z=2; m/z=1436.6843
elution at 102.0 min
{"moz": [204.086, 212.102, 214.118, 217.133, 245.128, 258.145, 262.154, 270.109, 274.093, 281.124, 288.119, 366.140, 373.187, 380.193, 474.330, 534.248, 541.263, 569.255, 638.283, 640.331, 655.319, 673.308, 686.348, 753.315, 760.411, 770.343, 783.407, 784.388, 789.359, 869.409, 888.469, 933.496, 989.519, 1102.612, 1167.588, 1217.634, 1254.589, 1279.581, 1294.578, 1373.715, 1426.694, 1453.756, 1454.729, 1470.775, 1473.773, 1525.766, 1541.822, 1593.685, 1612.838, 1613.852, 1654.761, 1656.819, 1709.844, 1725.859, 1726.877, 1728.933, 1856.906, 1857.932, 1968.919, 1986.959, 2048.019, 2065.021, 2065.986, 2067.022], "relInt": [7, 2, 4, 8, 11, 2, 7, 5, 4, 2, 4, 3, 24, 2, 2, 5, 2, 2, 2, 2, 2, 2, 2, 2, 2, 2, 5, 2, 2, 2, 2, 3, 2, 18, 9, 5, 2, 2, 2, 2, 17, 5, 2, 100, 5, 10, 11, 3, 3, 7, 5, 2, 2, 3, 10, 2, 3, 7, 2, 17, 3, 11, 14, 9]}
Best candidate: ESAFPFQPGSVAEVC(+57.02)VSFNETDLTIK
How sure: 90%
Close rivals: none in contention
Modified residues: carbamidomethylation on C15 | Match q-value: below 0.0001 | Measured neutral mass: 2871.354 Da
Peak annotations:
- 270.11: b3-H2O
- 288.12: b3
- 474.33: y4
- 789.36: b7-H2O
- 933.50: y8
- 1167.59: y10
- 1426.69: y12
- 1525.77: y13
- 1725.86: y15
- 2048.02: y19-H2O
- 2065.99: y19

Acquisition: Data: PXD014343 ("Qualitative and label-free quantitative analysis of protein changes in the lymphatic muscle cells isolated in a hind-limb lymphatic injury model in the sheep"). Species sampled: Ovis aries. Experimental condition: material: primary lymphatic muscle cells (cultured); medium: DMEM high glucose with 10% fetal bovine serum; pooling: cells pooled from three sheep by leg of origin. Protein digestion was performed with trypsin. Data were collected on Q Exactive.